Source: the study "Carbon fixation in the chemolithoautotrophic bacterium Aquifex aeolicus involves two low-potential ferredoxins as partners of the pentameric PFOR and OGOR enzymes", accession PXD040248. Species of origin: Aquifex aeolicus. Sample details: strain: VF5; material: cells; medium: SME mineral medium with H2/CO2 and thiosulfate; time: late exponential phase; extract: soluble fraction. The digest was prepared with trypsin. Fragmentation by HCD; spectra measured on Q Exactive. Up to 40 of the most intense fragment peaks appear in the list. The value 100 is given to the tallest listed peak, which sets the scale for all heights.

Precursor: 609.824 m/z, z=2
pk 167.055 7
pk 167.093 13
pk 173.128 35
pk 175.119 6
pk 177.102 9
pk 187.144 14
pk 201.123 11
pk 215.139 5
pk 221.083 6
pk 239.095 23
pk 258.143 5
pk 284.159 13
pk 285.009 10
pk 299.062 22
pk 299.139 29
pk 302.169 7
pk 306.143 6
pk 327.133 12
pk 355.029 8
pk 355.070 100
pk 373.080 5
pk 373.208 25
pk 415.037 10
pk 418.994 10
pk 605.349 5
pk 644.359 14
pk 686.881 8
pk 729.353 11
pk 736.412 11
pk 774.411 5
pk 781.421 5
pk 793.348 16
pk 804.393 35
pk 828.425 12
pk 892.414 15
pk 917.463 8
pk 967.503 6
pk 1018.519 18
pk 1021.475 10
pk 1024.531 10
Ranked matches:
1. SLTLC[+57.0215]GTLPEK [99%]
Chemical formula: C52H91N13O18S
Explained intensity: 32%
Backbone bonds with an ion: 5 of 10
Source protein: CN hydrolase domain-containing protein (aq_103, O66508)
Measured neutral mass: 1217.633 Da
Residues the ladder does not order: S1-L2, G6-L8, P9-K11
Matched peaks: 173.128 is a2, 201.123 is b2, 258.143 is y2-H2O, 284.159 is b3-H2O, 302.169 is b3, 373.208 is y3, 644.359 is y6, 804.393 is y7, 828.425 is b8-H2O, 917.463 is y8, 1018.519 is y9